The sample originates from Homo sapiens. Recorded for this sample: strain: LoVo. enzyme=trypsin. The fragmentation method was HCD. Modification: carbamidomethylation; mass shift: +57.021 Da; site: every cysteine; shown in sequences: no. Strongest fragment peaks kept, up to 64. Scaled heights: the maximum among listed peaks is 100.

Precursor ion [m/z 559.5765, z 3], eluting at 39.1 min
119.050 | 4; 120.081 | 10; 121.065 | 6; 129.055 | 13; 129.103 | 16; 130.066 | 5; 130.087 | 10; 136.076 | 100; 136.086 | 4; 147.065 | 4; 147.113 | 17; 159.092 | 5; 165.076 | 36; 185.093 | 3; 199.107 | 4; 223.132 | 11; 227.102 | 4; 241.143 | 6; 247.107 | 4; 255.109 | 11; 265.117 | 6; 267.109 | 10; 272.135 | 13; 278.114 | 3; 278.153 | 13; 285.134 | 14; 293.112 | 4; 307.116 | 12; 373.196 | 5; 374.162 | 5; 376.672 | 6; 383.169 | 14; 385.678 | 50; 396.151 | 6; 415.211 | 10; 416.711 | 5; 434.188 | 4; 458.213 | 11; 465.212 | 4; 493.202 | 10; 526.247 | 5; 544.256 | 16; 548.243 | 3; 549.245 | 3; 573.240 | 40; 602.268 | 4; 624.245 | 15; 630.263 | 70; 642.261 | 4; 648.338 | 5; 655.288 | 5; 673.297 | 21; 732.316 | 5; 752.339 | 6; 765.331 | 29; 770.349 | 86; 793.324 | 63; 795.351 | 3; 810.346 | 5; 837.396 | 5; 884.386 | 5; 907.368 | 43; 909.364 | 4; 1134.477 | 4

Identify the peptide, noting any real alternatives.
* DRWN(deam)GYNPEEHMK - firm

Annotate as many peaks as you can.
129.103 -> y1-18, 130.087 -> y1-17, 136.076 -> immonium Y, 147.113 -> y1, 159.092 -> immonium W, 199.107 -> PE-28 internal, 227.102 -> PE internal, 255.109 -> b2-17, 267.109 -> EH internal, 272.135 -> b2, 278.114 -> YN internal, 278.153 -> y2, 376.672 -> y6-18(2+), 385.678 -> y6(2+), 396.151 -> EEH internal, 415.211 -> y3, 434.188 -> y7-17(2+), 458.213 -> b3, 493.202 -> PEEH internal, 526.247 -> y4-18, 544.256 -> y4, 573.240 -> b4, 602.268 -> a5, 624.245 -> PEEHM internal, 630.263 -> b5, 655.288 -> y5-18, 673.297 -> y5, 752.339 -> y6-18, 765.331 -> a6, 770.349 -> y6, 793.324 -> b6, 884.386 -> y7, 907.368 -> b7

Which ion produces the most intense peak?
Identity of m/z 136.076: immonium Y - the immonium ion of tyrosine.

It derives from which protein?
Pre-mRNA-splicing factor SLU7 (SLU7, O95391), residues 168 to 180.

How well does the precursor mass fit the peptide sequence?
Referenced to the computed m/z of 559.5756, the error is +1.6 ppm.